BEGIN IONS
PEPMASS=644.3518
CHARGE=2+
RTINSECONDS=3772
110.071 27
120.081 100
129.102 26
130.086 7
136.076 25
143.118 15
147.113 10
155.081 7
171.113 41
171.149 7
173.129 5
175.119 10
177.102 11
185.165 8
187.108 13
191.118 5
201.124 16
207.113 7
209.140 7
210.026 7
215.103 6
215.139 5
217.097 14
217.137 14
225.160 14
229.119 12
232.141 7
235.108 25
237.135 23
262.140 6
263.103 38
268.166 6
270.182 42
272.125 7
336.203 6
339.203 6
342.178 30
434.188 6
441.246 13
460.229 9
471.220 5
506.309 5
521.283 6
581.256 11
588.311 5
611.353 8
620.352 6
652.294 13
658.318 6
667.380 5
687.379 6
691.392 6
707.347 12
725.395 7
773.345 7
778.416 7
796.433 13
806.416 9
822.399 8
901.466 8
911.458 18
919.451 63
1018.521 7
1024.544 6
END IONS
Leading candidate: VAVVPGIAFGDDK
Est. probability: 99%
Modified residues: none
Elemental formula: C59H94N14O18
Theoretical neutral mass: 1286.6871 Da
Error: +1.5 ppm
Intensity explained: 42%
Bonds covered: 9 of 12
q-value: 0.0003
Order not fixed by the main ion series: V1-A2, G6-I7, G10-D11
Ion assignments:
147.11 y1
262.14 y2
434.19 y4
581.26 y5
652.29 y6
822.40 y8
919.45 y9
460.23 y9 2+
1018.52 y10
171.11 b2
270.18 b3
129.10 y1-H2O
130.09 y1-NH3
143.12 a2
268.17 int. PGI
339.20 int. PGIA
120.08 F immonium

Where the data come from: Proteins were digested with trypsin. These are HCD spectra acquired on Orbitrap Exploris 480.